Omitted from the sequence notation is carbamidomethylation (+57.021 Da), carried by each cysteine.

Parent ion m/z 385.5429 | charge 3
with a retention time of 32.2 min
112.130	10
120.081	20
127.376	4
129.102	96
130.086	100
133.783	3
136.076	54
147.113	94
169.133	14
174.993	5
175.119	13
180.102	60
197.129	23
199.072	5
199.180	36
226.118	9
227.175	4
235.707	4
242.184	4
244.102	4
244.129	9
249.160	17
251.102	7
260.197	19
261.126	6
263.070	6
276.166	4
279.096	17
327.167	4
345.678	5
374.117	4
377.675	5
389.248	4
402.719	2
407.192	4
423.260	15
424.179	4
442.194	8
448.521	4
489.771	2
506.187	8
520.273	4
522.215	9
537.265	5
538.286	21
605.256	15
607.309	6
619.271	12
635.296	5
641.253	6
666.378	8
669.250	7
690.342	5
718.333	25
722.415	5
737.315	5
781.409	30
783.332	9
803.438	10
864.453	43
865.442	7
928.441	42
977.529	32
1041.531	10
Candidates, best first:
1) LLM[Oxidation]DKDYIK: 99%
Mods: oxidation on M3 | Formula: C52H87N11O16S | Monoisotopic mass: 1153.6053 Da | Neutral mass: 1153.607 Da | Order not fixed by the main ion series: none
Peak assignments: 129.102 [y_1-H2O], 130.086 [y_1-NH3], 136.076 [imm. Y], 147.113 [y_1], 199.180 [a_2], 227.175 [b_2], 242.184 [y_2-H2O], 244.129 [internal DK], 251.102 [internal DY-CO], 260.197 [y_2], 261.126 [internal LM[Oxidation]], 263.070 [internal M[Oxidation]D], 279.096 [internal DY], 407.192 [internal KDY], 423.260 [y_3], 506.187 [internal M[Oxidation]DKD], 520.273 [y_4-H2O], 522.215 [internal DKDY], 538.286 [y_4], 666.378 [y_5], 781.409 [y_6], 928.441 [y_7], 977.529 [y_8-CH4SO], 1041.531 [y_8]

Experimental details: Sample details: organism: Treponema pedis; material: cell pellet. Proteins were proteolysed with trypsin. The measurements were made on Q Exactive.